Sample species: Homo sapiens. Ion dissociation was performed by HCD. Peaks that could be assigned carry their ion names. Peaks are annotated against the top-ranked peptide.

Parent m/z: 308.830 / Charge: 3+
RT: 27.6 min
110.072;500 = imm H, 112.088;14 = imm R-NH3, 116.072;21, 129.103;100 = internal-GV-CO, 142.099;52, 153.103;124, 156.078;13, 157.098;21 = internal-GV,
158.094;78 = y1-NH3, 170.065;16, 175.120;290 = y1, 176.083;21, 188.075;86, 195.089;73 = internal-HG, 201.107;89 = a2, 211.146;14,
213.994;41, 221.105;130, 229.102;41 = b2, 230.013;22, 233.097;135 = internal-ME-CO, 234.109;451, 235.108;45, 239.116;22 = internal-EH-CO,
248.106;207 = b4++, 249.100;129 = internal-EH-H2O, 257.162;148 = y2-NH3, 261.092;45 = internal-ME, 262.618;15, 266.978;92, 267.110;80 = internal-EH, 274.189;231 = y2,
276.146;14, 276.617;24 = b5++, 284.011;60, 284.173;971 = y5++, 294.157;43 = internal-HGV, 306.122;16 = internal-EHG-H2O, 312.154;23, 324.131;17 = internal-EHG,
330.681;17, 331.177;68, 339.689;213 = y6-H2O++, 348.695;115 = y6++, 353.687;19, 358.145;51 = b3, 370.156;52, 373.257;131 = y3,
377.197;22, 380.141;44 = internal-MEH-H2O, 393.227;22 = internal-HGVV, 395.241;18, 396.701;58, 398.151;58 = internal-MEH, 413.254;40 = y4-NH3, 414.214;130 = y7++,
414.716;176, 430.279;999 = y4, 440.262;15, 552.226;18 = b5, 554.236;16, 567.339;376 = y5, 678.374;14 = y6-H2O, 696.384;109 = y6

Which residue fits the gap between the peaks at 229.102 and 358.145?
Gap 129.043: glutamate (E), residue mass 129.043.

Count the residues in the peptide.
It has 8 residues.

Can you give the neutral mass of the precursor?
923.468 Da, i.e. (m/z − 1.00728) × 3.

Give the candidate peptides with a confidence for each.
PMEHGVVR
Confidence: very strong